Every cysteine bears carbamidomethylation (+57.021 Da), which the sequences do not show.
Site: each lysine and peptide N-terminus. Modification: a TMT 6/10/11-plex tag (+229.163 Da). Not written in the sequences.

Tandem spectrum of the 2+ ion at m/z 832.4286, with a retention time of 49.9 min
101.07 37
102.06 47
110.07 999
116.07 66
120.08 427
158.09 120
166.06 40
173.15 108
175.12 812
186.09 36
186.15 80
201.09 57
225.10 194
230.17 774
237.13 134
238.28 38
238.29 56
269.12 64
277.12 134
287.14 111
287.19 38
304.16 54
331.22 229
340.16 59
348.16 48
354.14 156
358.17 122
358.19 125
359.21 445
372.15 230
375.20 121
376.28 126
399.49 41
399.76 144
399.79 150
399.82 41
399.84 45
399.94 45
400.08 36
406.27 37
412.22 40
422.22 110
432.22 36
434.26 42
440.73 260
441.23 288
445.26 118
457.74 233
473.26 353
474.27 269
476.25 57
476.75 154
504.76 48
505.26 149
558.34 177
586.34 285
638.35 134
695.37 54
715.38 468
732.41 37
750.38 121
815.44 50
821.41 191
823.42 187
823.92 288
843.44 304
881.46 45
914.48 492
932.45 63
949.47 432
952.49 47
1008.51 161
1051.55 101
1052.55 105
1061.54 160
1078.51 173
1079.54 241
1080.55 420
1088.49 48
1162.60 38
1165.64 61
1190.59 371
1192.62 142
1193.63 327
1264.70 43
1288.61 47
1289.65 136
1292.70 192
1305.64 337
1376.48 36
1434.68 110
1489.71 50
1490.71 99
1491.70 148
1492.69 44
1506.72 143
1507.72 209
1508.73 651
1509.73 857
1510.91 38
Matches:
  ENLEQAFEVAER (99%)
Modifications: only the fixed ones | Calculated monoisotopic mass: 1662.8416 Da | Error: +0.6 ppm | Matched intensity: 49% | Bonds covered: 11 of 11 | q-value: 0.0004 | Protein's organism: Rattus norvegicus | Measured neutral mass: 1662.843 Da
Fragment annotation: 101.07 (imm. Q) | 102.06 (imm. E) | 120.08 (imm. F) | 158.09 (y1-NH3) | 175.12 (y1) | 201.09 (int. AE) | 230.17 (intact tag) | 277.12 (int. FE) | 287.14 (y2-NH3) | 304.16 (y2) | 331.22 (a1) | 348.16 (int. AFE) | 358.17 (y3-NH3) | 359.21 (b1) | 375.20 (y3) | 445.26 (a2) | 473.26 (b2) | 474.27 (y4) | 558.34 (a3) | 586.34 (b3) | 715.38 (b4) | 750.38 (y6) | 815.44 (a5) | 821.41 (y7) | 823.42 (precursor-H2O²⁺) | 823.92 (precursor-NH3²⁺) | 843.44 (b5) | 914.48 (b6) | 932.45 (y8-NH3) | 949.47 (y8) | 1061.54 (b7) | 1078.51 (y9) | 1162.60 (a8) | 1190.59 (b8) | 1288.61 (y11-NH3) | 1289.65 (b9) | 1305.64 (y11)

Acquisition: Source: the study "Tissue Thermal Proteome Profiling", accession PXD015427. The sample was prepared from Rattus norvegicus. Protease for the digest: trypsin. Instrument and fragmentation method: Q Exactive, HCD.